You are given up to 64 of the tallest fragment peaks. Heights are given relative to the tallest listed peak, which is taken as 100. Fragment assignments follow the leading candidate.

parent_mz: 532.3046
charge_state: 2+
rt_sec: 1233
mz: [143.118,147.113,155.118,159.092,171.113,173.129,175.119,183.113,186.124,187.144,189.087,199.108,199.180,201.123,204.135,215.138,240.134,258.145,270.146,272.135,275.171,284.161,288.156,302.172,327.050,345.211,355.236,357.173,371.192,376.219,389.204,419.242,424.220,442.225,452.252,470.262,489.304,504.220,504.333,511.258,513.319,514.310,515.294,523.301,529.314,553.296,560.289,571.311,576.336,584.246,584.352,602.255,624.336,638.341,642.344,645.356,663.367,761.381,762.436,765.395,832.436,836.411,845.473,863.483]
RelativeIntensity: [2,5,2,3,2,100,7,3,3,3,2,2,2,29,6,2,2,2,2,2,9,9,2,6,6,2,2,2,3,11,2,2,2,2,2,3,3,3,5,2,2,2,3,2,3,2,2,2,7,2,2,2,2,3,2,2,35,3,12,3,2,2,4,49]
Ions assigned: 147.113 y1+, 173.129 a2+, 183.113 b2-H2O+, 186.124 y2-H2O+, 187.144 internal-LT-CO, 201.123 b2+, 204.135 y2+, 215.138 internal-LT, 258.145 y3-NH3+, 270.146 internal-TVS-H2O, 275.171 y3+, 284.161 b3-H2O+, 288.156 internal-TVS, 302.172 b3+, 376.219 y4+, 389.204 internal-SSLT, 470.262 b5-H2O+, 489.304 y5+, 523.301 precursor-H2O++, 576.336 y6+, 645.356 y7-H2O+, 663.367 y7+, 762.436 y8+, 845.473 y9-H2O+, 863.483 y9+
Ranking:
1. TVTVSSLTAGK | 99%
Chemical formula: C45H82N12O17
Calculated monoisotopic mass: 1062.5921 Da
Mass error: +2.4 ppm
Explained intensity: 76%
Cleavages seen: 9 of 10
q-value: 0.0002
Source protein: Peroxiredoxin-2E, chloroplastic (PRXIIE, Q949U7)
Measured neutral mass: 1062.595 Da

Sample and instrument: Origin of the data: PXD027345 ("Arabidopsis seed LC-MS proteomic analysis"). organism=Arabidopsis thaliana. Experimental condition: strain: Columbia-0; material: germinating seeds; genotype: wild type; extract: total protein, chloroform/methanol precipitation, tryptic digest. For digestion, trypsin was used. Mass spectrometer: Q Exactive HF. Fragmentation method: HCD.